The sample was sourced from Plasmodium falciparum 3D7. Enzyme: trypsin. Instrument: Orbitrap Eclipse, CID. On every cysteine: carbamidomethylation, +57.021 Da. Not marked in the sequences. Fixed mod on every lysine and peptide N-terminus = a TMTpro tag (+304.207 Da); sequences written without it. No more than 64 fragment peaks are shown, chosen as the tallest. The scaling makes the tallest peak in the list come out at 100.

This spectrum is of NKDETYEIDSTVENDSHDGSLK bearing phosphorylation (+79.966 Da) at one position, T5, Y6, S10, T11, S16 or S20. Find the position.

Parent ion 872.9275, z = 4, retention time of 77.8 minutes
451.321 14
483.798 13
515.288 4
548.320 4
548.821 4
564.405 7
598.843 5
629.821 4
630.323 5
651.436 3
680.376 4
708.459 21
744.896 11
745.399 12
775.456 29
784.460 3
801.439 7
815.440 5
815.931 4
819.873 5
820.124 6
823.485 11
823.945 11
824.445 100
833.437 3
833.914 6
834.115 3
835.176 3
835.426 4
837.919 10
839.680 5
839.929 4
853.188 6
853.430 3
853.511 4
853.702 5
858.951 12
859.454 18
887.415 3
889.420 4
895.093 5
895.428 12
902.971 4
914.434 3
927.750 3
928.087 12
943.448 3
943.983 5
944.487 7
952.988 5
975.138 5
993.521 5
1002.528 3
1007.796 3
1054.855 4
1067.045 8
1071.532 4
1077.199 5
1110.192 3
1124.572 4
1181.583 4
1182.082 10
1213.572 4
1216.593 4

The site that agrees with y3 at 651.436, y4 at 708.459 and y5 at 823.485 is S16 and not S20. What is seen for b11^2+ at 952.988, b13^2+ at 1067.045 and b15^2+ at 1181.583 fits S16 and does not fit T11. The modification must be on S16, not on S10, to fit b11^2+ at 952.988, b13^2+ at 1067.045 and b15^2+ at 1181.583. site: S16 | peptide: NKDETYEIDSTVENDS(ph)HDGSLK.

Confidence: 98%
What each peak is: 451.321 -> y1, 564.405 -> y2, 651.436 -> y3, 708.459 -> y4, 823.485 -> y5, 483.798 -> b3^2+, 548.320 -> b4^2+, 598.843 -> b5^2+, 680.376 -> b6^2+, 744.896 -> b7^2+, 801.439 -> b8^2+, 858.951 -> b9^2+, 952.988 -> b11^2+, 1002.528 -> b12^2+, 1067.045 -> b13^2+, 1181.583 -> b15^2+, 927.750 -> b18^3+, 515.288 -> y7-H3PO4^2+, 629.821 -> y9-H3PO4^2+, 837.919 -> y13-H3PO4^2+, 895.428 -> y14-H3PO4^2+, 943.983 -> b11-H2O^2+, 944.487 -> b11-NH3^2+, 993.521 -> b12-H2O^2+, 548.821 -> b4^2+ isotope, 630.323 -> y9-H3PO4^2+ isotope, 745.399 -> b7^2+ isotope, 859.454 -> b9^2+ isotope